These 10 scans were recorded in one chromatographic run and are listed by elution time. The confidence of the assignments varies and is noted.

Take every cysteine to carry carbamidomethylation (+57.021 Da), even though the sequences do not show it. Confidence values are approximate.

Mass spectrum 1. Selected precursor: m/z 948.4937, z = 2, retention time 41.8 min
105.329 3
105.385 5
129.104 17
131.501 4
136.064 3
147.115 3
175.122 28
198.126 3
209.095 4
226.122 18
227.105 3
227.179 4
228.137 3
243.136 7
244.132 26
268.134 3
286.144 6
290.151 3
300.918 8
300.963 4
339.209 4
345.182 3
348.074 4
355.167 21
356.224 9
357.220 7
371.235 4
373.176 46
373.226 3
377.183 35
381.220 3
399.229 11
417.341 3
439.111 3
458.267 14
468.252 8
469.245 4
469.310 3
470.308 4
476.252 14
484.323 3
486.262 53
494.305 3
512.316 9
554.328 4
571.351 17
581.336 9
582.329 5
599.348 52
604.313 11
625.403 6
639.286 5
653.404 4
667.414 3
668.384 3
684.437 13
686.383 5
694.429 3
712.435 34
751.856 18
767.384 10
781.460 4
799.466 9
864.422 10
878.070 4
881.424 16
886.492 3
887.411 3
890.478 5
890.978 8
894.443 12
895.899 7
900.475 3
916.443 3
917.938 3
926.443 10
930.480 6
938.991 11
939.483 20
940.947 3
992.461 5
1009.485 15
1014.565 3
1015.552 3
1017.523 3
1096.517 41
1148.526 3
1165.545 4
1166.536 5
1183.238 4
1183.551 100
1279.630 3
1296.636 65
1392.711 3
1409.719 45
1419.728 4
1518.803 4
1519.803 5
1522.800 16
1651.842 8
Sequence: DKEILLSSQNYQVSDR isolated at M+1
Probability correct: 99%
Calculated mass: 1893.9432 Da; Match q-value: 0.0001; Protein match: DNA topoisomerase 4 subunit A (parC, A0AAW8RC34); Protein positions: 773-788
Peak annotations: y1 (175.122), y2 (290.151), y3 (377.183), y4 (476.252), y5 (604.313), y6 (767.384), y7 (881.424), y8 (1009.485), y9 (1096.517), y10 (1183.551), y11 (1296.636), y12 (1409.719), y13 (1522.800), y14 (1651.842), y15++ (890.478), b2 (244.132), b3 (373.176), b4 (486.262), b5 (599.348), b6 (712.435), b7 (799.466), b8 (886.492), b9 (1014.565), b12 (1419.728), b13 (1518.803), y8-NH3 (992.461), y10-H2O (1165.545), b2-H2O (226.122), b2-NH3 (227.105), b3-H2O (355.167), b4-H2O (468.252), b5-H2O (581.336), b6-H2O (694.429), b7-H2O (781.460), a3 (345.182), a4 (458.267), a5 (571.351), a6 (684.437), prec-H2O++ (938.991), prec-NH3++ (939.483), int. IL (227.179), int. QV (228.137), int. EI (243.136), int. EIL (356.224), int. KEI (371.235), int. EILL (469.310), int. KEIL (484.323), y15++ iso1 (890.978), b13 iso1 (1519.803)

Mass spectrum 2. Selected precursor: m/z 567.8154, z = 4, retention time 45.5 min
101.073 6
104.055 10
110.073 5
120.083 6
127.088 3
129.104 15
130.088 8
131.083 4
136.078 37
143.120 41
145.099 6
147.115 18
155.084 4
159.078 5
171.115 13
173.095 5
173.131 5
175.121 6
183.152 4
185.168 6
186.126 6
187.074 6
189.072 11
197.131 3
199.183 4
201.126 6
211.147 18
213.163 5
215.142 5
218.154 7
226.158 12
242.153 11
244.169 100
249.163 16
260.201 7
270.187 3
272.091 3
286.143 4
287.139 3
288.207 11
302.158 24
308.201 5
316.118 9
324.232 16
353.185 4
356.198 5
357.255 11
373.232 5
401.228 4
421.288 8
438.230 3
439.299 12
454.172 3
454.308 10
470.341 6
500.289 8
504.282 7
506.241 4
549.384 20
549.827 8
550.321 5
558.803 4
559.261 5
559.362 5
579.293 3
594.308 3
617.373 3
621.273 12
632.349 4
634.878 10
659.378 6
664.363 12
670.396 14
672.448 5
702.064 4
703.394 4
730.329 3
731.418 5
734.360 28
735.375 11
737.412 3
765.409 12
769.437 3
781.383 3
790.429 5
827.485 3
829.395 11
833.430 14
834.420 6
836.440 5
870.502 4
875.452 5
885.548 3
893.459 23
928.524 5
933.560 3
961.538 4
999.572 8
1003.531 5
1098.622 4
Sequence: YLGGHSDVVAGLVATNRPEIAK isolated at M+1
Probability correct: 99%
Calculated mass: 2266.2070 Da; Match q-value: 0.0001; Protein match: Cystathionine beta-lyase (CKN69_02740, A0A7Z8CZS8); Protein positions: 196-217
Peak annotations: y1 (147.115), y2 (218.154), y7 (827.485), y8 (928.524), y9 (999.572), y9++ (500.289), y10++ (549.827), y12++ (634.878), y13++ (670.396), y17++ (870.502), y20+++ (664.363), y21+++ (702.064), b7 (730.329), b8 (829.395), y1-H2O (129.104), y1-NH3 (130.088), y2-NH3 (201.126), a2 (249.163), int. AGL (242.153), int. VVA (270.187), int. ATN (287.139), imm. H (110.073), imm. Y (136.078)

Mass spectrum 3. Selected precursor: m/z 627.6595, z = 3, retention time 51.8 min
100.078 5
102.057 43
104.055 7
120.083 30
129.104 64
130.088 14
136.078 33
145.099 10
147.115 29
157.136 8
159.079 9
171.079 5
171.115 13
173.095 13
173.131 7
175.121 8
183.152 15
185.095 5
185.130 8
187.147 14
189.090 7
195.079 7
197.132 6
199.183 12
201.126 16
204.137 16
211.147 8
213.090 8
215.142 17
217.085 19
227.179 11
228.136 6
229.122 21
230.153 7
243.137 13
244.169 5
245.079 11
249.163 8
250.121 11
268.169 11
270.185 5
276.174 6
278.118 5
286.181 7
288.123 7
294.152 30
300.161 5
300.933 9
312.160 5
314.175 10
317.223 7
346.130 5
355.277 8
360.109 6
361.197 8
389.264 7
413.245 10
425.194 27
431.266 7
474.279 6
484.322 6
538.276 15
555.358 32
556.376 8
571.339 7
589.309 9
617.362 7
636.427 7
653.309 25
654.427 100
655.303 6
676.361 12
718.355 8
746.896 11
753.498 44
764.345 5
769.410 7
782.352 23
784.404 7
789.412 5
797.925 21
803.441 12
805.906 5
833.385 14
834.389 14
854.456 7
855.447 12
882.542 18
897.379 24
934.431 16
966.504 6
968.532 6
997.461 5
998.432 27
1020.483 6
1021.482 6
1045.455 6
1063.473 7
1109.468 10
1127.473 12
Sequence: KLIEAVVETDEDLMM(ox)K isolated at M+1
Probability correct: 95%
Calculated mass: 1878.9319 Da; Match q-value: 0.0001; Protein match: Elongation factor G (fusA, A0A2R7ZU98); Protein positions: 214-229
Peak annotations: y1 (147.115), y2 (294.152), y3 (425.194), y4 (538.276), y5 (653.309), y6 (782.352), y7 (897.379), y8 (998.432), y9 (1127.473), b3 (355.277), b4 (484.322), b5 (555.358), b6 (654.427), b7 (753.498), b8 (882.542), y1-H2O (129.104), y1-NH3 (130.088), y2-CH4SO (230.153), y3-CH4SO (361.197), y4-CH4SO (474.279), y5-CH4SO (589.309), y6-CH4SO (718.355), y6-H2O (764.345), y7-CH4SO (833.385), y8-CH4SO (934.431), y9-CH4SO (1063.473), y9-H2O (1109.468), int. AVV (270.185), int. EAV (300.161), int. IEA (314.175), int. ETD (346.130), int. DED (360.109), int. IEAV (413.245), imm. E (102.057), imm. M (104.055), y7-CH4SO iso1 (834.389)

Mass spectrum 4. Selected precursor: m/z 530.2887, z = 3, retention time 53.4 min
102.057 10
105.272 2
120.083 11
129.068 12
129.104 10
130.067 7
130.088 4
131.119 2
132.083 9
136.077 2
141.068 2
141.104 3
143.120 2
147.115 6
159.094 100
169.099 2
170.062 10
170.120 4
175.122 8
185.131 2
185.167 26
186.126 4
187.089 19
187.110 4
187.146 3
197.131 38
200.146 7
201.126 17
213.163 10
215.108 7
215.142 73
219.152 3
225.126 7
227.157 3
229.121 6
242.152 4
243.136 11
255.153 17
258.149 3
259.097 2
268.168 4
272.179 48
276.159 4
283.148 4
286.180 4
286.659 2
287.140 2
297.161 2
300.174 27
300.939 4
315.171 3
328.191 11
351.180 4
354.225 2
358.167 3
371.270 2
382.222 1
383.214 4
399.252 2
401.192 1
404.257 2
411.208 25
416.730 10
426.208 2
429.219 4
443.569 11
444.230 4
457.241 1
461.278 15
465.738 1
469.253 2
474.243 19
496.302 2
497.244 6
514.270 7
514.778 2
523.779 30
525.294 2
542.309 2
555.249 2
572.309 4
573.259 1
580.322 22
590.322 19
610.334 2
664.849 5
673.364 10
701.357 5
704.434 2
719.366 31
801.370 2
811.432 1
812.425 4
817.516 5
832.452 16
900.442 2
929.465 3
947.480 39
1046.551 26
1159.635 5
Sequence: EIWLVDIEEGKEK isolated at M+1
Probability correct: 99%
Calculated mass: 1586.8192 Da; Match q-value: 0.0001
Peak annotations: y1 (147.115), y2 (276.159), y3 (404.257), y4 (461.278), y5 (590.322), y6 (719.366), y7 (832.452), y7++ (416.730), y8 (947.480), y8++ (474.243), y9 (1046.551), y9++ (523.779), y10 (1159.635), y10++ (580.322), y11++ (673.364), b2 (243.136), b3 (429.219), b4 (542.309), y1-H2O (129.104), y1-NH3 (130.088), y2-H2O (258.149), y5-H2O (572.309), y5-H2O++ (286.659), y6-H2O (701.357), y6-H2O++ (351.180), y8-H2O (929.465), y9-H2O++ (514.778), y11-NH3++ (664.849), b2-H2O (225.126), b3-H2O (411.208), a1 (102.057), a2 (215.142), int. LV-CO (185.167), int. GK (186.126), int. DI-CO (201.126), int. LV (213.163), int. DI (229.121), int. EE (259.097), int. IW-CO (272.179), int. EGK-H2O (297.161), int. IW (300.174), int. EGK (315.171), int. LVD (328.191), int. DIE (358.167), int. WLVD (514.270), imm. W (159.094)

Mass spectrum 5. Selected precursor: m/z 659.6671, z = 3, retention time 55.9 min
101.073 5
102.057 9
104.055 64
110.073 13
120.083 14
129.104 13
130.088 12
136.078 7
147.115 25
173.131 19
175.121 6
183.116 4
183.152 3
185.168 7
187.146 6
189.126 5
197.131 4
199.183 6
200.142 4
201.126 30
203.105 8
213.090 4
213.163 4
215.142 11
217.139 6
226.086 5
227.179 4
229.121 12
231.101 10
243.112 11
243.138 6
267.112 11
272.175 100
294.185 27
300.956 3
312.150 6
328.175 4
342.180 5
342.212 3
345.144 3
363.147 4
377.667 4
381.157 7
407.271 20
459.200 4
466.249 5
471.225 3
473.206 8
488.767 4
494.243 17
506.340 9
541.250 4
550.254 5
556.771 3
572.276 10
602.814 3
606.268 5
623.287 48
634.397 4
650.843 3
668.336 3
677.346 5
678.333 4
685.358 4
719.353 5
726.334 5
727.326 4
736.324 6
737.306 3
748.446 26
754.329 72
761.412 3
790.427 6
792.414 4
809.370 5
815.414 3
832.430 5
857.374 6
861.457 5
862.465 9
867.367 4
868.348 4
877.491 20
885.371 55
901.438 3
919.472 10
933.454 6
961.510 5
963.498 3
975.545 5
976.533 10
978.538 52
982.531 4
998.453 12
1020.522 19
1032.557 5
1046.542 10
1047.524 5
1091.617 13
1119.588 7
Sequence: HENIEMMITENQVLFK isolated at M+1
Probability correct: 99%
Calculated mass: 1974.9543 Da; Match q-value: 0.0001
Peak annotations: y1 (147.115), y2 (294.185), y3 (407.271), y4 (506.340), y5 (634.397), y6 (748.446), y7 (877.491), y8 (978.538), y9 (1091.617), b2 (267.112), b3 (381.157), b4 (494.243), b5 (623.287), b5++ (312.150), b6 (754.329), b6++ (377.667), b7 (885.371), b8 (998.453), b9++ (550.254), y1-H2O (129.104), y1-NH3 (130.088), y8-NH3 (961.510), b3-H2O (363.147), b6-H2O (736.324), b6-NH3 (737.306), b7-H2O (867.367), b7-NH3 (868.348), b9-H2O++ (541.250), b10-NH3++ (606.268), a4 (466.249), a6 (726.334), a7 (857.374), int. VL-CO (185.168), int. IT-CO (187.146), int. IT-H2O (197.131), int. TE-CO (203.105), int. TE-H2O (213.090), int. VL (213.163), int. IT (215.142), int. TE (231.101), int. NQ (243.112), int. IE (243.138), int. NQV (342.180), int. TEN (345.144), int. ENQV (471.225), int. TENQ (473.206), imm. Q (101.073), imm. E (102.057), imm. M (104.055), imm. H (110.073), imm. F (120.083)

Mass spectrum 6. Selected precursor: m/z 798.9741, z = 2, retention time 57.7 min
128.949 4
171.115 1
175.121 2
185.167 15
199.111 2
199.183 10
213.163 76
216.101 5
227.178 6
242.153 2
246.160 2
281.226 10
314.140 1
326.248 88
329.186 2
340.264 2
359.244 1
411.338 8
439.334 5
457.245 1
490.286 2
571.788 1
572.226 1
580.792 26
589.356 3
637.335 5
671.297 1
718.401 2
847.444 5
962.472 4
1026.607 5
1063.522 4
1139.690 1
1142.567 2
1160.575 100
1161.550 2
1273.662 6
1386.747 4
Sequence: TNIQLPDAQLTLLR isolated at M+1
Probability correct: 70%
Peak annotations: y1 (175.121), y9 (1026.607), y10 (1139.690), b2 (216.101), b3 (329.186), b4 (457.245)

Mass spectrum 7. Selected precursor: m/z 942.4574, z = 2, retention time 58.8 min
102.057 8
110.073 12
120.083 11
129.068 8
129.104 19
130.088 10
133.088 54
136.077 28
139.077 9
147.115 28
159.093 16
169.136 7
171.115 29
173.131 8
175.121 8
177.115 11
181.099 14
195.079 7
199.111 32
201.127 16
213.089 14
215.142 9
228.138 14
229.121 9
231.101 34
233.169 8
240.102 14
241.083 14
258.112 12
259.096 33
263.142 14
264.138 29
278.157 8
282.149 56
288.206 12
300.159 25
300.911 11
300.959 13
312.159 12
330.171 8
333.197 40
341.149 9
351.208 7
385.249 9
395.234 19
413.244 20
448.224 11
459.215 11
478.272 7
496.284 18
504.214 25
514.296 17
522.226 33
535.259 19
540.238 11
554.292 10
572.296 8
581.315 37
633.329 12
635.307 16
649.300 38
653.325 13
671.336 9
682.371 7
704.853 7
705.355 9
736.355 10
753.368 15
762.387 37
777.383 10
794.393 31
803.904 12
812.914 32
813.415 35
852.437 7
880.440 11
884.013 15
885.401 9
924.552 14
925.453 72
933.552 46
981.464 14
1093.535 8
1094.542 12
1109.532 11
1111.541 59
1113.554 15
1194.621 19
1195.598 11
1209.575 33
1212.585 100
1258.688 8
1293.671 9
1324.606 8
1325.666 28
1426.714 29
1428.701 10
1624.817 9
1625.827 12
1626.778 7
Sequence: EEPTTLTWYLNSDWK isolated at M+1
Probability correct: 99%
Calculated mass: 1881.8785 Da; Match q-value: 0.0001; Protein match: Sugar ABC transporter substrate-binding protein (MX635_02780, A0A4R9CL12); Protein positions: 55-69
Peak annotations: y1 (147.115), y2 (333.197), y3 (448.224), y4 (535.259), y5 (649.300), y6 (762.387), y7 (925.453), y8 (1111.541), y9 (1212.585), y10 (1325.666), y11 (1426.714), y13 (1624.817), y13++ (812.914), b2 (259.096), b6 (671.336), y1-H2O (129.104), y1-NH3 (130.088), y8-H2O (1093.535), y11-H2O++ (704.853), y11-NH3++ (705.355), y13-H2O++ (803.904), b2-H2O (241.083), b5-H2O (540.238), b6-H2O (653.325), a1 (102.057), a2 (231.101), int. PTT-H2O (282.149), int. PTT (300.159), int. PTTL (413.244), int. PTTLT (514.296), imm. Y (136.077), imm. W (159.093), y13++ iso1 (813.415), y8-H2O iso1 (1094.542), y13 iso1 (1625.827)

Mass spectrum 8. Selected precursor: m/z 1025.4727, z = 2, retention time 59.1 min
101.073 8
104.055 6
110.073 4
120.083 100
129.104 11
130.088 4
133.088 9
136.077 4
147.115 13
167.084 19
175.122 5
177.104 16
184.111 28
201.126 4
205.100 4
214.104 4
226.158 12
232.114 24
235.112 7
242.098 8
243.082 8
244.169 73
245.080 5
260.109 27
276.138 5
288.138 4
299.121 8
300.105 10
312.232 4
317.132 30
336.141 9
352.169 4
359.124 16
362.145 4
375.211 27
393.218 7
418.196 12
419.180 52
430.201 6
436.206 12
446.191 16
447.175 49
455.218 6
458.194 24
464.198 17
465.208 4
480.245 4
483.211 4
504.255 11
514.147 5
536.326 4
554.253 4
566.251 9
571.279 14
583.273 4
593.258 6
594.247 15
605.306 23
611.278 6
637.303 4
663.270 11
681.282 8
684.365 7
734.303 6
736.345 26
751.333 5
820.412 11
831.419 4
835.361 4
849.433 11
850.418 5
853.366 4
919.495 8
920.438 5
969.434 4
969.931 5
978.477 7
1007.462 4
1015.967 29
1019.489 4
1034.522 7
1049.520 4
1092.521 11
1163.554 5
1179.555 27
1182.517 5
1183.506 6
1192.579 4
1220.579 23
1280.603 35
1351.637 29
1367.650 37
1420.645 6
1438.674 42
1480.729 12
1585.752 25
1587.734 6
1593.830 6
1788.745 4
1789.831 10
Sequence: QMGFFSATSNEIMTEMPK isolated at M+1
Probability correct: 99%
Calculated mass: 2047.9053 Da; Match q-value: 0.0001
Peak annotations: y1 (147.115), y2 (244.169), y3 (375.211), y4 (504.255), y5 (605.306), y6 (736.345), y7 (849.433), y8 (978.477), y9 (1092.521), y10 (1179.555), y11 (1280.603), y12 (1351.637), y13 (1438.674), y14 (1585.752), y16 (1789.831), b2 (260.109), b3 (317.132), b4 (464.198), b5 (611.278), y1-H2O (129.104), y1-NH3 (130.088), y2-H2O (226.158), y7-H2O (831.419), b2-H2O (242.098), b2-NH3 (243.082), b3-H2O (299.121), b3-NH3 (300.105), b4-H2O (446.191), b4-NH3 (447.175), b5-H2O (593.258), b5-NH3 (594.247), b6-NH3 (681.282), b7-H2O (751.333), b8-NH3 (853.366), b16-NH3 (1788.745), a1 (101.073), a2 (232.114), a4 (436.206), prec-H2O++ (1015.967), int. GF-CO (177.104), int. GF (205.100), int. FS (235.112), int. MGF (336.141), int. GFF (352.169), int. MTE (362.145), int. MGFF (483.211), imm. M (104.055), imm. F (120.083)

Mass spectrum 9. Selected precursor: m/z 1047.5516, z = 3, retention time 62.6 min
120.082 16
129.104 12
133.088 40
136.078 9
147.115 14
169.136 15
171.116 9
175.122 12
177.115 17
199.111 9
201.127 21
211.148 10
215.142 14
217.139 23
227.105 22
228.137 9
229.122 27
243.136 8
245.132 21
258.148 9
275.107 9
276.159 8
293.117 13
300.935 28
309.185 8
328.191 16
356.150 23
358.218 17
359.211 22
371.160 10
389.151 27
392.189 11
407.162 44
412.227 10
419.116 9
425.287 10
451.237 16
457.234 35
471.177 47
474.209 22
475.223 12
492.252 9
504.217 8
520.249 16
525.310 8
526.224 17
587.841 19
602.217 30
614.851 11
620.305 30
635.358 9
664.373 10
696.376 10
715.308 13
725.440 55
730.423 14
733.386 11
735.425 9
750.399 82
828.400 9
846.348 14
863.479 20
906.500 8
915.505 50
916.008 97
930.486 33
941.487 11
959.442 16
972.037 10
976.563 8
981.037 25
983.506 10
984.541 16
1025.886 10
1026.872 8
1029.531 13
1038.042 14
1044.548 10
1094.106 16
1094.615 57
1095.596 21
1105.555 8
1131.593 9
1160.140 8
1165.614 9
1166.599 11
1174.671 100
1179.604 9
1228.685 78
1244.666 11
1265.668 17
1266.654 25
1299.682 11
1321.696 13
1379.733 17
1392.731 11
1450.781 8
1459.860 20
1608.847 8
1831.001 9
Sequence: EYNLPADKISITCIEAM(ox)PTLLPMFVEK isolated at M+1
Probability correct: 99%
Calculated mass: 3138.5691 Da; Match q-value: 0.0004
Peak annotations: y1 (147.115), y2 (276.159), y6 (750.399), y7 (863.479), y8 (976.563), y10 (1174.671), y10++ (587.841), y11 (1321.696), y12 (1392.731), b2 (293.117), b3 (407.162), b4 (520.249), b9 (1044.548), b10 (1131.593), b11 (1244.666), y1-H2O (129.104), y2-H2O (258.148), y20-H2O++ (1160.140), b2-H2O (275.107), b3-H2O (389.151), b8-H2O++ (457.234), a4 (492.252), int. PADK (412.227), int. CIEA (474.209), int. TCIE (504.217), int. PADKI (525.310), imm. F (120.082), imm. Y (136.078)

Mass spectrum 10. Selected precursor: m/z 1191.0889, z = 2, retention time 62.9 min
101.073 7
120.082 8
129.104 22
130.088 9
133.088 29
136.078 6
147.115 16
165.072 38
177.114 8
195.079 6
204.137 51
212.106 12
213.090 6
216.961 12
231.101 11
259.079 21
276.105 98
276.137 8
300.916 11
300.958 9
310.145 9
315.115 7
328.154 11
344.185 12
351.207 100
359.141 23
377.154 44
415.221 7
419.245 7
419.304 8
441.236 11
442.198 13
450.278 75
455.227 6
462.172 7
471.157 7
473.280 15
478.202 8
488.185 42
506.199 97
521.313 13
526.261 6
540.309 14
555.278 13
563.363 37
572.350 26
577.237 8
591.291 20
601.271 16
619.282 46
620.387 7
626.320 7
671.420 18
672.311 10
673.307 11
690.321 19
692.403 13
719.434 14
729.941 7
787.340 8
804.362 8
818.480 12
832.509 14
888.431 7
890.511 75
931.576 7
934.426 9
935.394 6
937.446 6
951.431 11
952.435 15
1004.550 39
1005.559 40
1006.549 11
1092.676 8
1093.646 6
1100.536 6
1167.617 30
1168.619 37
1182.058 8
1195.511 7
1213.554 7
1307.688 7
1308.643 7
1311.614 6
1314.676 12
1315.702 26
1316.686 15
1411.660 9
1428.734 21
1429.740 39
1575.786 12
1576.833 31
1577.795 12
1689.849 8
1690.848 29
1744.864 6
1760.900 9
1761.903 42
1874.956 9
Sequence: M(ox)QTEIANFNFYNPTEIVFGK isolated at M+2
Probability correct: 98%
Calculated mass: 2378.1253 Da; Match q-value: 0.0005; Protein match: NADH-dependent alcohol dehydrogenase (CKN69_13090, A0A2R8A2I1); Protein positions: 1-20
Peak annotations: y1 (147.115), y2 (204.137), y3 (351.207), y4 (450.278), y5 (563.363), y6 (692.403), y8 (890.511), y9 (1004.550), y10 (1167.617), y11 (1314.676), y12 (1428.734), y14 (1689.849), y15 (1760.900), b2 (276.105), b3 (377.154), b4 (506.199), b5 (619.282), b6 (690.321), b7 (804.362), b8 (951.431), y1-H2O (129.104), y1-NH3 (130.088), b2-CH4SO (212.106), b2-NH3 (259.079), b3-H2O (359.141), b4-CH4SO (442.198), b4-H2O (488.185), b5-H2O (601.271), b6-CH4SO (626.320), b6-H2O (672.311), b7-NH3 (787.340), b10-NH3 (1195.511), b11-CH4SO (1311.614), a4 (478.202), a5 (591.291), int. TE-H2O (213.090), int. TE (231.101), int. PTE-H2O (310.145), int. PTE (328.154), int. TEI (344.185), int. TEIA (415.221), int. PTEI (441.236), int. PTEIV (540.309), imm. Q (101.073), imm. F (120.082), imm. Y (136.078), b8 iso1 (952.435), y9 iso1 (1005.559), y10 iso1 (1168.619), y12 iso1 (1429.740), y14 iso1 (1690.848), y15 iso1 (1761.903)

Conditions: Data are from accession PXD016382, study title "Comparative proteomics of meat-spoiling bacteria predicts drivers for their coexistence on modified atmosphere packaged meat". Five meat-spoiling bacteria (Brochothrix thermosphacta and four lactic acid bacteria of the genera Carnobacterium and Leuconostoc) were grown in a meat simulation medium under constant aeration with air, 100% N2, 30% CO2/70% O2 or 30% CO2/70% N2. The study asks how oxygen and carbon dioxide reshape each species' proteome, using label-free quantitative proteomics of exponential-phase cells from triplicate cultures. Conditions of this sample: material: bacterial cells; medium: meat simulation medium; time: exponential growth phase. Protein digestion was performed with trypsin. Spectra were acquired by HCD fragmentation; the instrument was Q Exactive HF-X.